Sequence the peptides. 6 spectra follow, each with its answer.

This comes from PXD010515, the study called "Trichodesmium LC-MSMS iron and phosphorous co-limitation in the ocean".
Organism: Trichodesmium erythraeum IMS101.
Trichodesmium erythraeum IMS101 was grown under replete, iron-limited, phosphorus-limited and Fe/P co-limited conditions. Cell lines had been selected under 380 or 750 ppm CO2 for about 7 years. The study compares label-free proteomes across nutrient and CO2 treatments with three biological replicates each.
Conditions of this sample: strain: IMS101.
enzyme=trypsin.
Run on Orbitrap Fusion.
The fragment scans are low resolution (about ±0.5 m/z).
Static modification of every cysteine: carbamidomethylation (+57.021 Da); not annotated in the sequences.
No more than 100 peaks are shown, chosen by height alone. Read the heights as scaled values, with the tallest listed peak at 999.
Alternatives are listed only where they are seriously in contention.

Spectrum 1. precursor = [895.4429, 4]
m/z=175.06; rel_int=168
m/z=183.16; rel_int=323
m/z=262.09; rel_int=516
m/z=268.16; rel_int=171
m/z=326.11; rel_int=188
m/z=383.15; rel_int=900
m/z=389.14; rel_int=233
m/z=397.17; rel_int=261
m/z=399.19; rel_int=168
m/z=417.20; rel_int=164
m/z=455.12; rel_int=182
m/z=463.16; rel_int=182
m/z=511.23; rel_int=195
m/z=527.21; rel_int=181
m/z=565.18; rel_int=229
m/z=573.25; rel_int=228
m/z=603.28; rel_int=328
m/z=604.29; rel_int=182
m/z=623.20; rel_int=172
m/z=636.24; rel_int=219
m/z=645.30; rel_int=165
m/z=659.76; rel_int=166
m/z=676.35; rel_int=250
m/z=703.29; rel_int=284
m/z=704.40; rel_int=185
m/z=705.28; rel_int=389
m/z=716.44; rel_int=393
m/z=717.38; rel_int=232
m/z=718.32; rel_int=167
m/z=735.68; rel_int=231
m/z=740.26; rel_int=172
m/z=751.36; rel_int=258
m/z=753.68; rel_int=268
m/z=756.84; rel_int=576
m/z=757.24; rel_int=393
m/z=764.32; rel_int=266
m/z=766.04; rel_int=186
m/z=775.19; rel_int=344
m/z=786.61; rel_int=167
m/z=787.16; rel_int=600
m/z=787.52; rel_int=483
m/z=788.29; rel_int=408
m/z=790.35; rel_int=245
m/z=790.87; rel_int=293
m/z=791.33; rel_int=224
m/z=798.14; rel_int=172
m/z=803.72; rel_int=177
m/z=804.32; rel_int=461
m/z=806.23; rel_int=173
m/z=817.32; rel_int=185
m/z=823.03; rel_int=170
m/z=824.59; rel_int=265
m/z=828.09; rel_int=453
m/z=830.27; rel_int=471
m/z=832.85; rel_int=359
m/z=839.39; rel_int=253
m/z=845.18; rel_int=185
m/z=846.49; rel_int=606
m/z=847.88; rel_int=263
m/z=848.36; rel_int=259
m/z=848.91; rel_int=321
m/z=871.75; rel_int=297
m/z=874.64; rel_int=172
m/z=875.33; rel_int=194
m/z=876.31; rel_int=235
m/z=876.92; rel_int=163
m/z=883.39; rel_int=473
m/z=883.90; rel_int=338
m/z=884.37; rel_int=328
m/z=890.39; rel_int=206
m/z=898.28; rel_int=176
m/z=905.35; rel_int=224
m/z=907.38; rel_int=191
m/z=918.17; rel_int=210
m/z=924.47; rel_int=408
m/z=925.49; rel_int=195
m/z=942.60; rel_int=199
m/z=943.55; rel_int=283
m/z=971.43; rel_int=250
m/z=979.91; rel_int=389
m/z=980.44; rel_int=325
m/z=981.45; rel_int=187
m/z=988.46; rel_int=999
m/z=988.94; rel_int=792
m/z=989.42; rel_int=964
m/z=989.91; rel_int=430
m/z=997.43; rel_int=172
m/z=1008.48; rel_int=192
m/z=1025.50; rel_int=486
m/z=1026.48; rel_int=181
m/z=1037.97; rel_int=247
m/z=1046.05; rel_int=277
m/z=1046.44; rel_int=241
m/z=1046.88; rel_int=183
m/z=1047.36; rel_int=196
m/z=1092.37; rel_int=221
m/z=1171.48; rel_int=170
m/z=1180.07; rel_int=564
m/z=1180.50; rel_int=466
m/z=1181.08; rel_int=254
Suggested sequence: FNATSDITGVTNPGLDPLADNGGPTQTHALQNVSR
Estimated probability: 99%
Other candidates: n/a
Chemical formula: C151H240N46O55; Precursor error: +0.8 ppm; Backbone bonds with an ion: 14 of 34; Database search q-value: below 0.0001; Organism: Trichodesmium erythraeum
Peaks accounted for: y1 at 175.06; y2 or b2 at 262.09; b4-17 at 417.20; y5 at 603.28; b6 at 636.24; y12^2 at 676.35; y6 at 716.44; y6 13C at 717.38; y7 at 787.52; y15^2 at 790.35; y16^2 at 847.88; y17^2 at 883.39; b9-17 at 890.39; b9 or b18^2 at 907.38; y8 at 924.47; y8 13C at 925.49; y19^2 at 988.94; y9-17 at 1008.48; y9 at 1025.50; y9 13C at 1026.48; y20^2 at 1046.05; y23^2 at 1180.07

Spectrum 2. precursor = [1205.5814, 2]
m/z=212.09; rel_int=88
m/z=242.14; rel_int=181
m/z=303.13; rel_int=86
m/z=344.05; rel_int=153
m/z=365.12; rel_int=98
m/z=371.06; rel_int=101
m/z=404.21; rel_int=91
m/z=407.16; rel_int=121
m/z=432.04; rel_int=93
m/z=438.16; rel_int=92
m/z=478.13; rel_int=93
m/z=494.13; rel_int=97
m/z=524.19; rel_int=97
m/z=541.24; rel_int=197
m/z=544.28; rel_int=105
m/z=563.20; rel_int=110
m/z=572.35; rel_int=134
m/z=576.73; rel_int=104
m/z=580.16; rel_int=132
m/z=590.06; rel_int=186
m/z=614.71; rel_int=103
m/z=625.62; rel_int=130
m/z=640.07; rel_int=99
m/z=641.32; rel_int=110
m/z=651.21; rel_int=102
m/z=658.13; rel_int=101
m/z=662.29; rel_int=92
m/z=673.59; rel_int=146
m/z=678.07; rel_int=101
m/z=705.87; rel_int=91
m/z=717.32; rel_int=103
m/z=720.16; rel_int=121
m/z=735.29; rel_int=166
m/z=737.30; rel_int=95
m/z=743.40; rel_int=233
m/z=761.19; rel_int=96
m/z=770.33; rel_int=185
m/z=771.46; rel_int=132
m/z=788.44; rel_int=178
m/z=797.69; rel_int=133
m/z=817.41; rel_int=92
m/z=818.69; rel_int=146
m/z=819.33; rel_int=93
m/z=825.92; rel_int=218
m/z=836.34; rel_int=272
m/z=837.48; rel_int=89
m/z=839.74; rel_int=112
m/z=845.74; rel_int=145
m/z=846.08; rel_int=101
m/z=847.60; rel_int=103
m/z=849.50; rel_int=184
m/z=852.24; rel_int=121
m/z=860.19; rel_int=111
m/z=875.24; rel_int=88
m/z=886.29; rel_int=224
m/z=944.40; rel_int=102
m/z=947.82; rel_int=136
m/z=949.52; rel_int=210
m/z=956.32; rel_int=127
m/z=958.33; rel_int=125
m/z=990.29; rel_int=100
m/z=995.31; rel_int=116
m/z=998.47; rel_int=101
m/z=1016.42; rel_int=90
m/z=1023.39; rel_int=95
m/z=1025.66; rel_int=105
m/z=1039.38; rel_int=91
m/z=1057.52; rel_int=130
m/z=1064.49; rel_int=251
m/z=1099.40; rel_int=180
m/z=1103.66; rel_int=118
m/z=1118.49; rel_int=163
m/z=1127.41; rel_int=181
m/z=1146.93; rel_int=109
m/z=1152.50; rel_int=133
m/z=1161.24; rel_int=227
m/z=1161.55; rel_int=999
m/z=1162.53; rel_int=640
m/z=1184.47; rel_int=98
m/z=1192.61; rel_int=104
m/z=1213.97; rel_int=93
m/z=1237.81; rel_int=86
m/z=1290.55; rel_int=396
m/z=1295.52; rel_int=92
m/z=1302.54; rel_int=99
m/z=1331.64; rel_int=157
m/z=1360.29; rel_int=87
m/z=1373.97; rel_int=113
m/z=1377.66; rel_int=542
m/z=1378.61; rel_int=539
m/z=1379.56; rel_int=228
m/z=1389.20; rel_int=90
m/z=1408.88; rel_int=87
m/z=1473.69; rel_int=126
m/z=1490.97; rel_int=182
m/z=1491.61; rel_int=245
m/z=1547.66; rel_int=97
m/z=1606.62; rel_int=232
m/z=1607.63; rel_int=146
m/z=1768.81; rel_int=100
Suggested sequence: LQANNTYDLSEPDLTNTLMTR
Estimated probability: 99%
Other candidates: n/a
Chemical formula: C101H164N28O38S; Precursor error: +0.0 ppm; Backbone bonds with an ion: 11 of 20; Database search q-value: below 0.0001; Organism: Trichodesmium erythraeum
Peaks accounted for: b2 at 242.14; y3 at 407.16; b5-17 at 524.19; b5 at 541.24; y6-18 at 717.32; y6 at 735.29; y7-17 at 819.33; y7 at 836.34; y7 13C at 837.48; y8 at 949.52; b9-17 at 1016.42; y9 at 1064.49; y10 at 1161.55; y10 13C at 1162.53; y11 at 1290.55; y12 at 1377.66; y12 13C at 1378.61; y13-17 at 1473.69; y15 at 1768.81

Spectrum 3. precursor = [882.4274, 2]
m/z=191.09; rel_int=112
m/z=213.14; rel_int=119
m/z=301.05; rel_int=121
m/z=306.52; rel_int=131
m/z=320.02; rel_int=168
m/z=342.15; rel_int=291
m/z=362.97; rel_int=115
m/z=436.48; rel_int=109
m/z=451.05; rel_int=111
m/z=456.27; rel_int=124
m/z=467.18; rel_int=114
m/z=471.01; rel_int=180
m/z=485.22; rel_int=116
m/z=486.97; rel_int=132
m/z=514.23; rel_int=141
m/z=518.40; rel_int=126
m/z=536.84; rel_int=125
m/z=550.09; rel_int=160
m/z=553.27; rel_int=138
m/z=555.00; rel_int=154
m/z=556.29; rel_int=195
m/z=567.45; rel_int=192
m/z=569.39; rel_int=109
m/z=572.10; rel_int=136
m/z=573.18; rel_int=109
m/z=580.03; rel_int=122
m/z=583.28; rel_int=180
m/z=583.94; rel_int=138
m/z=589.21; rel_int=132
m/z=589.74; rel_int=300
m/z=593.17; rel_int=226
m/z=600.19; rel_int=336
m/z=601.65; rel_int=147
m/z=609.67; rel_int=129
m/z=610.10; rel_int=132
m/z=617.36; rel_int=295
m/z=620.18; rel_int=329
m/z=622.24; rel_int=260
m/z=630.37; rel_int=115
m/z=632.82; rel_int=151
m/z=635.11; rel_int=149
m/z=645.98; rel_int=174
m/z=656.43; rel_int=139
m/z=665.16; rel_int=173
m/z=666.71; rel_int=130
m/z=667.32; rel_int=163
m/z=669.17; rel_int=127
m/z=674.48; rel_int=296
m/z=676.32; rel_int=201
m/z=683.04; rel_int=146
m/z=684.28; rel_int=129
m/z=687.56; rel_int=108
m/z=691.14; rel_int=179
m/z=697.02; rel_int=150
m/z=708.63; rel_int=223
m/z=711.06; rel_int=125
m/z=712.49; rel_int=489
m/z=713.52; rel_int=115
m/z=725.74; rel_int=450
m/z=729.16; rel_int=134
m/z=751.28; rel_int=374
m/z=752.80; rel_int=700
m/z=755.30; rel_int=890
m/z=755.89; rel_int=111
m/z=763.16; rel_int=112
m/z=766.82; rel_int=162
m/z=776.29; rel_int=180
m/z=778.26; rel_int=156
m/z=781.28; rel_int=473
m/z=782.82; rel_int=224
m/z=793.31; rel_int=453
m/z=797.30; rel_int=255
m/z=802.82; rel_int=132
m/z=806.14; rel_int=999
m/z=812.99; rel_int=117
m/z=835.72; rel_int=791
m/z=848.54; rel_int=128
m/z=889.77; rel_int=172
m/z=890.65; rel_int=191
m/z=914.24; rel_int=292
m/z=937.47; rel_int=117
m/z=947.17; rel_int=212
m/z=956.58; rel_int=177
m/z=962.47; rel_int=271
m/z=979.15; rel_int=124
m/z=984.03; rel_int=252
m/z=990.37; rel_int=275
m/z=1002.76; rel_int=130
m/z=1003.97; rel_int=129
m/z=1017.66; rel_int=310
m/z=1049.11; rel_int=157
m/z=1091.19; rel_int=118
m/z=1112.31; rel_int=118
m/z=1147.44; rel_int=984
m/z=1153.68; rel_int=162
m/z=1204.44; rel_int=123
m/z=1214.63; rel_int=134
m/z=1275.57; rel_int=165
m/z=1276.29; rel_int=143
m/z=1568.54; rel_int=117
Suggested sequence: ILDM[Oxidation]GAGTGEQGEQLTK
Estimated probability: 90%
Other candidates: n/a
Chemical formula: C72H122N20O29S; Precursor error: -0.3 ppm; Backbone bonds with an ion: 4 of 16; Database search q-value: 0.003; Organism: Trichodesmium erythraeum
Peaks accounted for: b3 at 342.15; y12^2 at 610.10; b6 at 617.36; b7-18 at 656.43; b7 at 674.48; y11 at 1147.44; b13 or y13 at 1275.57

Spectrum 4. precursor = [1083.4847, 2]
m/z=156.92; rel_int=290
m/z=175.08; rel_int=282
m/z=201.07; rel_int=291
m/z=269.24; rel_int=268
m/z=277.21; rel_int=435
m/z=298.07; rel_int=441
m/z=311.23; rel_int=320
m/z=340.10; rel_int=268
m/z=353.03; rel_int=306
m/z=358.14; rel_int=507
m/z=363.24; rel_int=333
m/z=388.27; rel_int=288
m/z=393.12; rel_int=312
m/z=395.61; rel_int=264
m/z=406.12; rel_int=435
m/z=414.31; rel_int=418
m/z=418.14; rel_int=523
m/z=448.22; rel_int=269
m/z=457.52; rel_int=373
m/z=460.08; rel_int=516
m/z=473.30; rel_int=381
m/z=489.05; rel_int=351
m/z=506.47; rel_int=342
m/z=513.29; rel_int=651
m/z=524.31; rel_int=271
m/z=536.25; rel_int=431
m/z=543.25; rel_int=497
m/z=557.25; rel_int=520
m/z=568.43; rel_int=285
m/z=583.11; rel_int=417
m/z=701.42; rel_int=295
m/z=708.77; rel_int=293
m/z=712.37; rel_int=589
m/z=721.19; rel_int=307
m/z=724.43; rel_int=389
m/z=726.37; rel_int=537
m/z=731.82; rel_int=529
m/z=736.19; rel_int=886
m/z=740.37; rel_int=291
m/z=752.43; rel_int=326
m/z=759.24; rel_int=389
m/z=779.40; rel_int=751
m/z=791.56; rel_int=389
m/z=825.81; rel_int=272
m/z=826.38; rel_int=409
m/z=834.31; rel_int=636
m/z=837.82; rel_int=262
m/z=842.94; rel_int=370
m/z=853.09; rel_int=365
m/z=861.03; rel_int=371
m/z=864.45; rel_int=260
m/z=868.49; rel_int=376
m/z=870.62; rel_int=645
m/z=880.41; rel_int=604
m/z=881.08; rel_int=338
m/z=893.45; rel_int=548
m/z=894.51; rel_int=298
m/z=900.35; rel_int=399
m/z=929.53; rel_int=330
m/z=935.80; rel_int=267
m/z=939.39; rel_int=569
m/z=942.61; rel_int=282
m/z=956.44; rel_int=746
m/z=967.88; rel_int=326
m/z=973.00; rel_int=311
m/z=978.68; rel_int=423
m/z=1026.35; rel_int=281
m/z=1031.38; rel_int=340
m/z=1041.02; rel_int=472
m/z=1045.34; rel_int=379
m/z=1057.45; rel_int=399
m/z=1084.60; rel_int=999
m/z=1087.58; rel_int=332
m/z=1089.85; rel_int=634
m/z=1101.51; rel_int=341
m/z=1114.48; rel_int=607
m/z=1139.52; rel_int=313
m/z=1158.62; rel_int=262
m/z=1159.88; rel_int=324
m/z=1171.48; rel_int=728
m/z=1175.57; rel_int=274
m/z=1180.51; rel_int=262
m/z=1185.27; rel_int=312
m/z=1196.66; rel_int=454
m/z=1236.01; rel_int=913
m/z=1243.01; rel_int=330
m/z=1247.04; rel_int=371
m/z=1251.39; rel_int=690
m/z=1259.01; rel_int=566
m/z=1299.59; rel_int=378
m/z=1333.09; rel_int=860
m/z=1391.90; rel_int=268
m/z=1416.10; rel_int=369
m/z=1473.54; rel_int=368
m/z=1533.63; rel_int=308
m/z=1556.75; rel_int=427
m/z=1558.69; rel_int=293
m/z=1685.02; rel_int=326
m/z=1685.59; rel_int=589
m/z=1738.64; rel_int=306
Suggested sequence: EVSIYTSSENDDNFFGSVR
Estimated probability: 90%
Other candidates: n/a
Chemical formula: C93H136N24O36; Precursor error: -0.0 ppm; Backbone bonds with an ion: 6 of 18; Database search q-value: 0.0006; Organism: Trichodesmium erythraeum
Peaks accounted for: y1 at 175.08; a2 at 201.07; y4 at 418.14; y6 at 712.37; y7 at 826.38; y11 at 1299.59; y13 at 1473.54

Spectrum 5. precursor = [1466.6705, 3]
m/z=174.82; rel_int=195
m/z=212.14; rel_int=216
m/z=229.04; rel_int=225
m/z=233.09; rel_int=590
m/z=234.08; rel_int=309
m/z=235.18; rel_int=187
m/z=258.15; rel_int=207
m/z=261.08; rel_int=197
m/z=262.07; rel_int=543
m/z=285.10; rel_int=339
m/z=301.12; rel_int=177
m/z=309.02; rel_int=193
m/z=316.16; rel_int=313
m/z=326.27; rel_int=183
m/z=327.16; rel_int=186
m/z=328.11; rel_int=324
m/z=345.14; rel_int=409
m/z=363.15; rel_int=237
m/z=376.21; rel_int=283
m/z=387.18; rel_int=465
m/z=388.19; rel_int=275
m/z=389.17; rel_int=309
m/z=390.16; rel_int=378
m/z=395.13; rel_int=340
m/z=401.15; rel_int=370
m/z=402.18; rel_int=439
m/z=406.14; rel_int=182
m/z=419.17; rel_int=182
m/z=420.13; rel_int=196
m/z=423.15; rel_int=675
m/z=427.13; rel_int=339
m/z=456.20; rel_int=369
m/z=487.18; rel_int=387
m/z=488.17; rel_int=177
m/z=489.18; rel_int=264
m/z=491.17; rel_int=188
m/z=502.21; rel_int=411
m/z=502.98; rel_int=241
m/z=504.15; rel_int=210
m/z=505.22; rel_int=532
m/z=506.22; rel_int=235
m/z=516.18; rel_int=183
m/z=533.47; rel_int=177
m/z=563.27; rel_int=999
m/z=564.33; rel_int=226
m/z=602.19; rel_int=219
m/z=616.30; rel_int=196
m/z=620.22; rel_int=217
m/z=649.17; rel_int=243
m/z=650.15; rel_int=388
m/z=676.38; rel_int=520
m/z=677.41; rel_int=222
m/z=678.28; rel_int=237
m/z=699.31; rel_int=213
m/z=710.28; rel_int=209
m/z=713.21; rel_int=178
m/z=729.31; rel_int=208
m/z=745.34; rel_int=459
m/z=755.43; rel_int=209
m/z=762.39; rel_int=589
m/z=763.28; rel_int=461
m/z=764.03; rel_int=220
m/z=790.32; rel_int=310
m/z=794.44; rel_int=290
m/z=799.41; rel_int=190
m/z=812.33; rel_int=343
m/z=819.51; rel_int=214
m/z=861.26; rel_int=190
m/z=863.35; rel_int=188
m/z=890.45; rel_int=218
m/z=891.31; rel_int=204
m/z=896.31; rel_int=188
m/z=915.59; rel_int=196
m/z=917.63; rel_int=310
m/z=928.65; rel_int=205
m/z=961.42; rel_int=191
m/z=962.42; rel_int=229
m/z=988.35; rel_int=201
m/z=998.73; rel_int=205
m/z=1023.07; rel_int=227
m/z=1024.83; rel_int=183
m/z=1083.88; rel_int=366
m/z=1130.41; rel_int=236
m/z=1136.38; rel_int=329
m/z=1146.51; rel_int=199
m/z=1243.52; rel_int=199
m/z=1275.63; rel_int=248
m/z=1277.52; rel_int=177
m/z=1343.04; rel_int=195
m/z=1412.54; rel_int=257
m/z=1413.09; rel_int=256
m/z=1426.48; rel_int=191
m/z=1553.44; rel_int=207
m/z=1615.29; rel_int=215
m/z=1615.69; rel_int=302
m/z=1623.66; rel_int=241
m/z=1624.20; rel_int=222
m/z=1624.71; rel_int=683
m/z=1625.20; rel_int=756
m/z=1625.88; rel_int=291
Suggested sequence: NFTGIDDPYEPPNNPEITCCTDKESLDESVANVISSLEK
Estimated probability: 90%
Other candidates: n/a
Chemical formula: C186H289N47O72S2; Precursor error: +1.3 ppm; Backbone bonds with an ion: 11 of 38; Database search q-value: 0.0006; Organism: Trichodesmium erythraeum
Peaks accounted for: y2-18 at 258.15; b2 at 262.07; b3-18 at 345.14; b3 at 363.15; y3 at 389.17; b4-18 at 402.18; b4 at 420.13; b5-17 at 516.18; y5 at 563.27; y5 13C at 564.33; a6 at 620.22; y6 at 676.38; y6 13C at 677.41; b7-18 at 745.34; y11 at 1146.51; y22^2 at 1243.52; y12 at 1275.63; y25^2 at 1412.54; y29^2 at 1623.66

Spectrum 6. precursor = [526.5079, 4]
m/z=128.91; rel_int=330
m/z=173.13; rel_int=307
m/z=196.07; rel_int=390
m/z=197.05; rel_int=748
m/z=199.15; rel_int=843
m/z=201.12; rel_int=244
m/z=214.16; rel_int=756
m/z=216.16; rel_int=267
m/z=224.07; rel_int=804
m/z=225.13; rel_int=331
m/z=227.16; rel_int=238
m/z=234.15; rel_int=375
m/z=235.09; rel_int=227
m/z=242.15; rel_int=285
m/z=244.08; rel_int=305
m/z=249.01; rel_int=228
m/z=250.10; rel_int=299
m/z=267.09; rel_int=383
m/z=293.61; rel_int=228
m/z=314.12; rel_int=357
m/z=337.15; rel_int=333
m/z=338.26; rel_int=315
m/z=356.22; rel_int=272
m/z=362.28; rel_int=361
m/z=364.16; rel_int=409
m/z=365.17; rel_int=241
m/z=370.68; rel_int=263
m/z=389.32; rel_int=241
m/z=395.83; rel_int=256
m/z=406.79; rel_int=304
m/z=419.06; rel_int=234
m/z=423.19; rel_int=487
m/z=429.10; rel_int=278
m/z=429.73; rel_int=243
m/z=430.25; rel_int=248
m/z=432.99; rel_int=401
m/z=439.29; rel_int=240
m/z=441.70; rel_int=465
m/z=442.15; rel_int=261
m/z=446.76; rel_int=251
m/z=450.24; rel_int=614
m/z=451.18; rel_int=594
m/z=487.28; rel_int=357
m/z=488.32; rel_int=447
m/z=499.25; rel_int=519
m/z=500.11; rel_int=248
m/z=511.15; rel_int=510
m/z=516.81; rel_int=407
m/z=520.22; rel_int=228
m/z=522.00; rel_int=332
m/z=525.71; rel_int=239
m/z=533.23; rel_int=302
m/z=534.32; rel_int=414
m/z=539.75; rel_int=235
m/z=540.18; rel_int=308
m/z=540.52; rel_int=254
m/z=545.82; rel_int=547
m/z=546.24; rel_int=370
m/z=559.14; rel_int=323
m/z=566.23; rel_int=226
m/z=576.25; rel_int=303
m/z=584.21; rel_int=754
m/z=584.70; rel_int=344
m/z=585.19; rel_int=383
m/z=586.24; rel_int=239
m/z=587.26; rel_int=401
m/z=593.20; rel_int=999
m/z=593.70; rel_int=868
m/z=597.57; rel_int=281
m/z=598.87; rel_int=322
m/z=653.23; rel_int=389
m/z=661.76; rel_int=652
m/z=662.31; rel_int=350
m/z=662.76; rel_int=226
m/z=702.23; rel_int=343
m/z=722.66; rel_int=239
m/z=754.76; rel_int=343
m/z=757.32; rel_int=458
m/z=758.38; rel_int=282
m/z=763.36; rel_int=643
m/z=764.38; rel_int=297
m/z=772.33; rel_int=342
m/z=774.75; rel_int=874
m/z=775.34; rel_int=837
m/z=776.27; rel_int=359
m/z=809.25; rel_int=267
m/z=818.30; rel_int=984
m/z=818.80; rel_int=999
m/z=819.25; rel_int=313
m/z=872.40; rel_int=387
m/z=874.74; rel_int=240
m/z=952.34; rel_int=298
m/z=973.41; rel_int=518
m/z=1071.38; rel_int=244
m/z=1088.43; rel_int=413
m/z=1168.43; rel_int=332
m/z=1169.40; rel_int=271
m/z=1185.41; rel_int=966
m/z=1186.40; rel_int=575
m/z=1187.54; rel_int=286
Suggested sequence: QLLLSPEHPDTDGNSHQSK
Estimated probability: 99%
Other candidates: n/a
Chemical formula: C88H139N27O33; Precursor error: -0.2 ppm; Backbone bonds with an ion: 15 of 18; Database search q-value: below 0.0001; Organism: Trichodesmium erythraeum
Peaks accounted for: a2 at 214.16; y2-18 at 216.16; y2 at 234.15; b2 at 242.15; y4^2 at 250.10; y5^2 at 293.61; y3 at 362.28; y9^2 at 487.28; y4 at 499.25; precursor-18^4 at 522.00; b10^2 at 566.23; y11^2 at 593.20; y12^2 at 661.76; b13^2 at 702.23; y7 at 757.32; y7 13C at 758.38; y14^2 at 774.75; y15^2 at 818.80; y8 at 872.40; y16^2 at 874.74; y9 at 973.41; y10-17 at 1071.38; y10 at 1088.43; y11 at 1185.41; y11 13C at 1186.40